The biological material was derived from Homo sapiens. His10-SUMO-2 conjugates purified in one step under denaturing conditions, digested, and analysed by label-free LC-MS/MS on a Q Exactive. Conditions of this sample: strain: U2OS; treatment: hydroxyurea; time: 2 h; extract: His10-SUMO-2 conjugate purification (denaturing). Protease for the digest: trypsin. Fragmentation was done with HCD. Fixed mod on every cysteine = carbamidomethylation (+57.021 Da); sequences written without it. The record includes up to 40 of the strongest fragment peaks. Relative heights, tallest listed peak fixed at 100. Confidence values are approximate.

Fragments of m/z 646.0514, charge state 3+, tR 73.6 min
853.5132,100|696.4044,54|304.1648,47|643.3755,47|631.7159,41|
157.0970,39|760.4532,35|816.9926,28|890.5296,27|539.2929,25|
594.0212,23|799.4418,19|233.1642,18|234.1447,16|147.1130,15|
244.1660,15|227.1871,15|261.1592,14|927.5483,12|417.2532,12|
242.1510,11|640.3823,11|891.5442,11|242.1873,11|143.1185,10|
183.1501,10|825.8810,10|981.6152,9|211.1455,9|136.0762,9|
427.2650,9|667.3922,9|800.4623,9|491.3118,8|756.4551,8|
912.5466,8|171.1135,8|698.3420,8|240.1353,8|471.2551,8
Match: (carb)-IFIKPNAQKPLPQALSK (prob. 99%)
Calculated mass: 1935.1306 Da; Explained intensity: 72%; Species: Homo sapiens; Observed mass: 1935.132 Da; Order not fixed by the main ion series: P5-Q8, P10-L11, P12-L15
What each peak is: 147.1130 [y1], 234.1447 [y2], 643.3755 [y6], 853.5132 [y8], 427.2650 [y8(2+)], 981.6152 [y9], 491.3118 [y9(2+)], 696.4044 [y13(2+)], 760.4532 [y14(2+)], 816.9926 [y15(2+)], 890.5296 [y16(2+)], 594.0212 [y16(3+)], 157.0970 [b1], 304.1648 [b2], 417.2532 [b3], 640.3823 [precursor-17(3+)], 183.1501 [PL-28 internal], 211.1455 [PL internal], 233.1642 [FI-28 internal], 242.1873 [IK internal], 261.1592 [FI internal], 539.2929 [PNAQK internal]